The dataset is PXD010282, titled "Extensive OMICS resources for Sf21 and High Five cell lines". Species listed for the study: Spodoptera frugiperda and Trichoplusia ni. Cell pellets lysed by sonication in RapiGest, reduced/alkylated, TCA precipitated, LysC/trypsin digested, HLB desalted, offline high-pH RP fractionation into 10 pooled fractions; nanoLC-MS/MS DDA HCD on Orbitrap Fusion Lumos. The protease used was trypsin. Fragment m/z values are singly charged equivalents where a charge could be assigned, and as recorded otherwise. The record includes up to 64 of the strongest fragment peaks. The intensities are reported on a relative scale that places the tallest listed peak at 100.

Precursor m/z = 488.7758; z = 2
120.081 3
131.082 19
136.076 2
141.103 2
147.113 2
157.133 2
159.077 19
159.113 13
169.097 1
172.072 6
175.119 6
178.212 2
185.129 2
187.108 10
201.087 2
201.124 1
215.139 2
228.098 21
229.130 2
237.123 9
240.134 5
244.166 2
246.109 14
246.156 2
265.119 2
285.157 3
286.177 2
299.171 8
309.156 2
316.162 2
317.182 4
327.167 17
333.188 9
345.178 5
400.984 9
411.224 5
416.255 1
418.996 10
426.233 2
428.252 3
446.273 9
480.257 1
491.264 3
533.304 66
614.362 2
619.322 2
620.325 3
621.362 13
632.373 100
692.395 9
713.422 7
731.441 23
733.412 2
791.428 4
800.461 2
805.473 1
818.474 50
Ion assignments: 131.08 = a2, 159.08 = b2, 159.11 = internal SV-CO, 169.10 = internal SV-H2O, 175.12 = y1, 187.11 = internal SV, 201.12 = internal SL, 228.10 = b3-H2O, 229.13 = y2-NH3, 246.11 = b3, 246.16 = y2, 286.18 = internal SVV, 316.16 = y3-NH3, 317.18 = a4, 327.17 = b4-H2O, 333.19 = y3, 345.18 = b4, 426.23 = b5-H2O, 446.27 = y4, 533.30 = y5, 614.36 = y6-H2O, 632.37 = y6, 731.44 = y7, 800.46 = y8-H2O, 818.47 = y8
First choice: SASVVSLSAR (0.99)
Formula: C40H73N13O15; Monoisotopic mass: 975.5349 Da; Explained intensity: 76%; Backbone bonds with an ion: 8 of 9; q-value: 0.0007; Taxon: Trichoplusia ni